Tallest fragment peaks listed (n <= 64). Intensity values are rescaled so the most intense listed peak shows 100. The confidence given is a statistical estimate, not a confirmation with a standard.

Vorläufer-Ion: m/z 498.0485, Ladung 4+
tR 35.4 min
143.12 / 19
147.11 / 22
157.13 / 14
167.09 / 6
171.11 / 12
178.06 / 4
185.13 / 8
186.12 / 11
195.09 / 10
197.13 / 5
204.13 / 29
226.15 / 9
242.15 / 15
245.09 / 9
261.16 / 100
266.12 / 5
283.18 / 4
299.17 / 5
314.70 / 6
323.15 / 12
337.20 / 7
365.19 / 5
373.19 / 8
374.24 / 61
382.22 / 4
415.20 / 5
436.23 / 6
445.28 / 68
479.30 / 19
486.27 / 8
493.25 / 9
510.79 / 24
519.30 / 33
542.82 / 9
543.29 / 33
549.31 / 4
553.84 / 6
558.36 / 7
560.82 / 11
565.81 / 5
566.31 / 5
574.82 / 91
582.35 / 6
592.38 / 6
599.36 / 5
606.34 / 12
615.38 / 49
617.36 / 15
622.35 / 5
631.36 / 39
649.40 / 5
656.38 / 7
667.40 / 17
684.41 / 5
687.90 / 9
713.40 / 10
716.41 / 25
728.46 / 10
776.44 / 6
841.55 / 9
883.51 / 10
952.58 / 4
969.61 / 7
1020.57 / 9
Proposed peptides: {"KPM(ox)LGIGLGHQLLGLALGGK": "secure, 99%"}
Modified residues: oxidation on M3; Theoretical neutral mass: 1988.1605 Da; Mass error: +2.2 ppm; Share of listed intensity explained: 86%; Cleavages seen: 18 of 19; Observed mass: 1988.165 Da
Interpreted peaks:
143.12 → int LG-CO
147.11 → y(1)
157.13 → int LA-CO
167.09 → int GH-CO
171.11 → int LG
185.13 → int LA
186.12 → y(2)-H2O
195.09 → int GH
204.13 → y(2)
226.15 → b(2)
242.15 → int QL
245.09 → int PM(ox)
261.16 → y(3)
266.12 → int HQ
299.17 → int ALGG
323.15 → int GHQ
365.19 → int GLGH
373.19 → b(3)
374.24 → y(4)
415.20 → int PM(ox)LG
436.23 → int LGHQ
445.28 → y(5)
479.30 → b(5)-CH4SO
486.27 → b(4)
510.79 → b(10)(2+)
543.29 → b(5)
553.84 → y(11)(2+)
558.36 → y(6)
565.81 → b(11)-H2O(2+)
566.31 → b(11)-H2O(2+) isotope
574.82 → b(11)(2+)
582.35 → y(12)(2+)
592.38 → b(6)-CH4SO
615.38 → y(7)
622.35 → b(12)-H2O(2+)
631.36 → b(12)(2+)
649.40 → b(7)-CH4SO
656.38 → b(6)
667.40 → y(14)(2+)
687.90 → b(13)(2+)
713.40 → b(7)
716.41 → b(14)(2+)
728.46 → y(8)
841.55 → y(9)
883.51 → b(9)
952.58 → y(10)-NH3
969.61 → y(10)
1020.57 → b(10)

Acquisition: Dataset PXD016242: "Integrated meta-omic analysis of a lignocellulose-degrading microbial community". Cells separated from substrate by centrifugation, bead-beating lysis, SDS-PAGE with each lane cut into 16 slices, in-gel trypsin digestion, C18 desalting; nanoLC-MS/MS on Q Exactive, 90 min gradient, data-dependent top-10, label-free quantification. The digest was prepared with trypsin. The instrument was Q Exactive, and the fragmentation method was HCD.